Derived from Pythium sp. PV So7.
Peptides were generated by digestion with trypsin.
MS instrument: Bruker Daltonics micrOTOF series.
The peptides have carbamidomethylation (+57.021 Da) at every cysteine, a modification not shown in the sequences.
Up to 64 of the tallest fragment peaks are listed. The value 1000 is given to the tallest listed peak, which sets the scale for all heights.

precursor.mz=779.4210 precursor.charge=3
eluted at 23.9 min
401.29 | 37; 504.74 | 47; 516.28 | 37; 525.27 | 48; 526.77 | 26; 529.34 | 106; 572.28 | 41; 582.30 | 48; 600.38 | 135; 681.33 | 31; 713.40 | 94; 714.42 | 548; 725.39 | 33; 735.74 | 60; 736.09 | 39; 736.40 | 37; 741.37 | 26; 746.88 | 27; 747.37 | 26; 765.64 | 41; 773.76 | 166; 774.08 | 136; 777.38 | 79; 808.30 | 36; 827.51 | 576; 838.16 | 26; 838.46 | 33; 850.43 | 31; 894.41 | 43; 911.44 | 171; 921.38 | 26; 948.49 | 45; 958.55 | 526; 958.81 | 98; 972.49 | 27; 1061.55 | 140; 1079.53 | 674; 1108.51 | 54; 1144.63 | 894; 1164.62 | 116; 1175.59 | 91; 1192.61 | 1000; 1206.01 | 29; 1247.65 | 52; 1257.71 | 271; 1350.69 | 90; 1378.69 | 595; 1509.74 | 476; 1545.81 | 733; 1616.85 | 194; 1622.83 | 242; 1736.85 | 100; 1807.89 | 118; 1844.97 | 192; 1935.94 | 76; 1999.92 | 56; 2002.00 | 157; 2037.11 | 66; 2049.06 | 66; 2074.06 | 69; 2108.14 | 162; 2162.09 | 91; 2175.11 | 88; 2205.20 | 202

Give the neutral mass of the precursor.
2335.241 Da, which is the difference m/z − 1.00728 multiplied by 3.

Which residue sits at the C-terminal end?
That is arginine (R).

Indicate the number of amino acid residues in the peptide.
The peptide has 21 residues.

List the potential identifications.
MPAGSKPNQPAIWMLNAQILR
Chance of being right: 0.99
Other contenders: none found

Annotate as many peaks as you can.
401.29 y3; 529.34 y4; 600.38 y5; 714.42 y6; 827.51 y7; 958.55 y8; 1144.63 y9; 1257.71 y10; 713.40 y12++; 2037.11 y18; 2108.14 y19; 2205.20 y20; 572.28 b6; 911.44 b9; 504.74 b10++; 1079.53 b11; 1192.61 b12; 1378.69 b13; 1509.74 b14; 1622.83 b15; 1736.85 b16; 1807.89 b17; 1935.94 b18; 2049.06 b19; 2162.09 b20; 894.41 b9-NH3; 1175.59 b12-NH3; 681.33 b13-NH3++; 1164.62 a12; 1350.69 a13